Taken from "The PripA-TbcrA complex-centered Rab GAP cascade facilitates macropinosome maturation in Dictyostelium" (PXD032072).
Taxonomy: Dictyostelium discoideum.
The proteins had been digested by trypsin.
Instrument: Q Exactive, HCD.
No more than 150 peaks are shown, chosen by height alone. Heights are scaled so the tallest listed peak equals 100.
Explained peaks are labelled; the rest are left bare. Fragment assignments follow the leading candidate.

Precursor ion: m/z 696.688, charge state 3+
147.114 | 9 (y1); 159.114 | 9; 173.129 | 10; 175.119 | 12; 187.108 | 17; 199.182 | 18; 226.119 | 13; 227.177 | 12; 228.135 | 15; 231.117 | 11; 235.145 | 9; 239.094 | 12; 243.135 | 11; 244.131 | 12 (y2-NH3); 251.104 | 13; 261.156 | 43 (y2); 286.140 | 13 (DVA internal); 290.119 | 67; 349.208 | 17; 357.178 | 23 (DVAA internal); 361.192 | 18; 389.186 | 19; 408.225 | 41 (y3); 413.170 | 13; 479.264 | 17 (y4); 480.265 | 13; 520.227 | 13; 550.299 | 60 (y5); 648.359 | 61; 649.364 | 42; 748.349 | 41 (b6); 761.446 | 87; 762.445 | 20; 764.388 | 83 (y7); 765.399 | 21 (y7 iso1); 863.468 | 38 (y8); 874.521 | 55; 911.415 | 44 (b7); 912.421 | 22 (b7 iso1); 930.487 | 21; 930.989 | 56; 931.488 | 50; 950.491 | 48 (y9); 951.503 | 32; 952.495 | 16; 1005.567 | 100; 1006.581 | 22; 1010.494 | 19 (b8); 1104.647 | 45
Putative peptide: IKDFEDYVQSVDVAAFNK
Reliability: high, 99%
Modified residues: none
Molecular formula: C95H142N22O31
Calculated mass: 2087.0211 Da
Matched intensity: 37%
Bond coverage: 11 of 17
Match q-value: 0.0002
Source protein: Elongation factor 1-beta (efa1B, Q9GRF8)
Observed mass: 2087.042 Da